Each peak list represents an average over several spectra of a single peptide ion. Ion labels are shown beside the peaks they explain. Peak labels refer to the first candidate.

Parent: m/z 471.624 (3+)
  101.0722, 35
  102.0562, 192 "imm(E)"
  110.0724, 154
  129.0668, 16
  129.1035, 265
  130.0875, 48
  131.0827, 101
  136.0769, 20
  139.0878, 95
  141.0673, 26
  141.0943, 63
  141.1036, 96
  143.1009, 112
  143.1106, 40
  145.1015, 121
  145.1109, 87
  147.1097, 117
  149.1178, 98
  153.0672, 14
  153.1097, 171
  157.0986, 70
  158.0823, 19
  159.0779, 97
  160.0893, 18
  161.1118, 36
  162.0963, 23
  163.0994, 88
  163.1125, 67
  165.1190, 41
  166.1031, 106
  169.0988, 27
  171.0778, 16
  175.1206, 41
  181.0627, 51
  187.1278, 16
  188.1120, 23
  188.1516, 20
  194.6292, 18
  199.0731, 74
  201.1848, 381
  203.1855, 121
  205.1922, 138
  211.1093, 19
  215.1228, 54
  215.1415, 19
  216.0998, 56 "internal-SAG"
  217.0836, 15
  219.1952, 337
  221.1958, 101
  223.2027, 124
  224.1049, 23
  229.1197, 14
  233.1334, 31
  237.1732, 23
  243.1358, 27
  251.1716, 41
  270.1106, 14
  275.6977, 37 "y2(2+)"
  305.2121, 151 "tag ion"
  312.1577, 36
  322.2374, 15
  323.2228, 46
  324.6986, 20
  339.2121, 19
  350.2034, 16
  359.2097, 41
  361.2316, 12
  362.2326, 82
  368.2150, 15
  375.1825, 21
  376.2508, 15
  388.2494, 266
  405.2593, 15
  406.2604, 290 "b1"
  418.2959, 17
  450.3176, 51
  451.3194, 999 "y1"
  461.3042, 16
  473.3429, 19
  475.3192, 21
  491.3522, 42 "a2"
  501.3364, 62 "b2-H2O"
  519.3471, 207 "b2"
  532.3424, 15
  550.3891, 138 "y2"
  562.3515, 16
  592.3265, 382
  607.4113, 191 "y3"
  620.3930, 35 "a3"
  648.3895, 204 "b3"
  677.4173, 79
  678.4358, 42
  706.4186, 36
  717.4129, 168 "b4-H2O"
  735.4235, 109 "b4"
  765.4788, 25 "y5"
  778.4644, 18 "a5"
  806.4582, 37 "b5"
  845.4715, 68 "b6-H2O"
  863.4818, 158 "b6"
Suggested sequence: (+304.21)-TLESAGVK(+304.21) - 99%
Mods: an iTRAQ 8-plex tag on the N-terminus and an iTRAQ 8-plex tag on K8
Elemental formula: C48[13C]14H109N15[15N]2O19
Calculated mass: 1411.8496 Da
Matched intensity: 37%
Protein match: Pyruvate dehydrogenase [ubiquinone] (poxB, P07003)
Taxon: Escherichia coli

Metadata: The analysed material came from Escherichia coli. MS/MS fragmentation: HCD.